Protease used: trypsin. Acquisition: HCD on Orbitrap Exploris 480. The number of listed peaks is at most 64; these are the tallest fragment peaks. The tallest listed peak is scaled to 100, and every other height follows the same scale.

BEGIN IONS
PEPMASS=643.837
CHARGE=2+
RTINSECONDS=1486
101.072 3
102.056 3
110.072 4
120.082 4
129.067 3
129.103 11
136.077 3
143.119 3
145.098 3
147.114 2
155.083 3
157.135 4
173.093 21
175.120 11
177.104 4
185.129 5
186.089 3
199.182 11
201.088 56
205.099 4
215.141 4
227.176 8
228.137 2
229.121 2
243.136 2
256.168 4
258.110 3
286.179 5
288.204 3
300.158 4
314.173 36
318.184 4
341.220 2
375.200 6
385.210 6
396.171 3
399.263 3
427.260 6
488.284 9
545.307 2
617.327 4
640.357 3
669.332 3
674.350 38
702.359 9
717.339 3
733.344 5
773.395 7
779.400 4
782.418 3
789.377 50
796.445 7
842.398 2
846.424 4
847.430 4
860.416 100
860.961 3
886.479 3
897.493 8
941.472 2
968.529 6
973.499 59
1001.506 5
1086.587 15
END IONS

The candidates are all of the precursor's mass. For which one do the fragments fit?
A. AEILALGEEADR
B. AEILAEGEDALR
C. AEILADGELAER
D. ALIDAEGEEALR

C

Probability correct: 99%
Annotation:
102.056 immonium E
157.135 internal-LA-CO
173.093 a2
175.120 y1
185.129 internal-LA
199.182 internal-IL-CO
201.088 b2
215.141 internal-EI-CO
227.176 internal-IL
243.136 internal-EI
286.179 a3
300.158 internal-LAD
314.173 b3
375.200 y3
399.263 a4
427.260 b4
488.284 y4
617.327 y5
674.350 y6
789.377 y7
842.398 y8-H2O
860.416 y8
973.499 y9
1086.587 y10